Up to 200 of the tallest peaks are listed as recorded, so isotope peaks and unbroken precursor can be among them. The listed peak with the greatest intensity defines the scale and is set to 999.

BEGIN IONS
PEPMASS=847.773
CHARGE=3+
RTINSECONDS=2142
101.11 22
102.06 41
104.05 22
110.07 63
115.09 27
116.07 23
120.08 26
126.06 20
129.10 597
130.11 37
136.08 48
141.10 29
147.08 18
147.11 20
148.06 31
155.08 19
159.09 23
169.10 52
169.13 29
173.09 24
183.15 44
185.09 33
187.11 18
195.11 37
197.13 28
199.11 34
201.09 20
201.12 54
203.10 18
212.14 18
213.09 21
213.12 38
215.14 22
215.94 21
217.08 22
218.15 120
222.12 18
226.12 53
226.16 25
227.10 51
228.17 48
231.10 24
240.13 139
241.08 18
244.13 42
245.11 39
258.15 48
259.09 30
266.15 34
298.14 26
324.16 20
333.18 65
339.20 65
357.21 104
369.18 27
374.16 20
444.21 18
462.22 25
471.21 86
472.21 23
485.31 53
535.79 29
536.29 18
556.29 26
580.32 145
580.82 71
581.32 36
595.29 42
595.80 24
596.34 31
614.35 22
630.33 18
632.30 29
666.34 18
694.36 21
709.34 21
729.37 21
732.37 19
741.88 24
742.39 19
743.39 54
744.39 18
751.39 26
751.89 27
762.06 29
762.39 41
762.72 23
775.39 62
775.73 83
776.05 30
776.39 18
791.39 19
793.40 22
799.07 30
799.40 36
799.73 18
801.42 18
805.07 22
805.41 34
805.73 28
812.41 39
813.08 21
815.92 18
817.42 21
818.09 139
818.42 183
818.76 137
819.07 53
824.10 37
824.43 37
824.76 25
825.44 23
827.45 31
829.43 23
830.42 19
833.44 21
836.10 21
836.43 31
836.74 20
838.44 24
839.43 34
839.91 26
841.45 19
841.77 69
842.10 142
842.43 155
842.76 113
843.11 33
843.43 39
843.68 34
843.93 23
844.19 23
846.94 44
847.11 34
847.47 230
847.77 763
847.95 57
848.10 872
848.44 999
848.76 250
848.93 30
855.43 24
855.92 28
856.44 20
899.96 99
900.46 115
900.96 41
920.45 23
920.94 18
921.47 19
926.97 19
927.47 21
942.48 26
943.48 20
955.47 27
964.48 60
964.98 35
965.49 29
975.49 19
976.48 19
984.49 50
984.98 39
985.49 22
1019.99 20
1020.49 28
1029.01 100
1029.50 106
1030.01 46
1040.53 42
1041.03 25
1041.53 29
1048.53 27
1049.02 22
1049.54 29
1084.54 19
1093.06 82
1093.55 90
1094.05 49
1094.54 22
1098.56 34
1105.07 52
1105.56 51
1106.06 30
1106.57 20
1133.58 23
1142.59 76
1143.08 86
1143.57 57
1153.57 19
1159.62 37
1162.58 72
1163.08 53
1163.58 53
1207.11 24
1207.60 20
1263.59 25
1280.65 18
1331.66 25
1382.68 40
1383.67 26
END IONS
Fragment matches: y2 = 218.15, y3 = 333.18, y4 = 462.22, y9 = 1159.62, y9²⁺ = 580.32, y11 = 1331.66, y11²⁺ = 666.34, y13²⁺ = 751.39, y14²⁺ = 815.92, y16²⁺ = 899.96, y17²⁺ = 964.48, y18²⁺ = 1029.01, y19²⁺ = 1093.06, y20²⁺ = 1142.59, y20³⁺ = 762.06, y21²⁺ = 1207.11, y21³⁺ = 805.07, b2 = 258.15, b3 = 357.21, b4 = 485.31, b5 = 614.35, b6 = 743.39, b9 = 1040.53, b10²⁺ = 556.29, b13 = 1382.68, b16²⁺ = 926.97, b19²⁺ = 1105.07, b20²⁺ = 1162.58, y2-NH3 = 201.12, y4-H2O = 444.21, y17-H2O²⁺ = 955.47, y18-H2O²⁺ = 1019.99, y18-NH3²⁺ = 1020.49, y19-NH3²⁺ = 1084.54, y20-H2O²⁺ = 1133.58, b2-H2O = 240.13, b3-H2O = 339.20, b5-H2O = 596.34, b10-NH3 = 1094.54, b17-NH3²⁺ = 975.49, b20-H2O²⁺ = 1153.57, a1 = 101.11, prec-H2O³⁺ = 841.77, prec-NH3³⁺ = 842.10, prec³⁺ = 847.77, internal PA-CO = 141.10, internal PA = 169.10, internal AE-CO = 173.09, internal EP-CO = 199.11, internal AE = 201.09, internal EP = 227.10, internal VK = 228.17, internal EE-CO = 231.10, internal EE-H2O = 241.08, internal DK = 244.13, internal EE = 259.09, internal EPA = 298.14, internal PAEA = 369.18, Imm-E = 102.06, Imm-W = 159.09, y9²⁺ iso1 = 580.82, y9²⁺ iso2 = 581.32, b6 iso1 = 744.39, y13²⁺ iso1 = 751.89, y20³⁺ iso1 = 762.39, y20³⁺ iso2 = 762.72, prec-NH3³⁺ iso1 = 842.43, prec-NH3³⁺ iso2 = 842.76, prec³⁺ iso1 = 848.10, prec³⁺ iso2 = 848.44, y16²⁺ iso1 = 900.46, y16²⁺ iso2 = 900.96, b16²⁺ iso1 = 927.47, y17²⁺ iso1 = 964.98, y18²⁺ iso1 = 1029.50, y18²⁺ iso2 = 1030.01, y19²⁺ iso1 = 1093.55, y19²⁺ iso2 = 1094.05, y20²⁺ iso1 = 1143.08, b20²⁺ iso1 = 1163.08, b20²⁺ iso2 = 1163.58
Top candidate: KEVKEEPAEAVGDWRKNIEDKA 0.99
Calculated mass: 2540.2871 Da
Explained intensity: 57%
Bonds covered: 15 of 21
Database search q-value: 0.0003
Measured neutral mass: 2540.297 Da

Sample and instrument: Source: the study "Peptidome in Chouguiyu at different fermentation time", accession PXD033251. Sample: Siniperca chuatsi. Conditions of this sample: material: fermented fish (Chouguiyu); treatment: spontaneous fermentation; time: 8 days fermentation; extract: peptide extract (0.01 M HCl, ethanol deproteinised). The peptides were not produced by a protease digestion step. The measurements used Q Exactive HF as the mass spectrometer and HCD for fragmentation.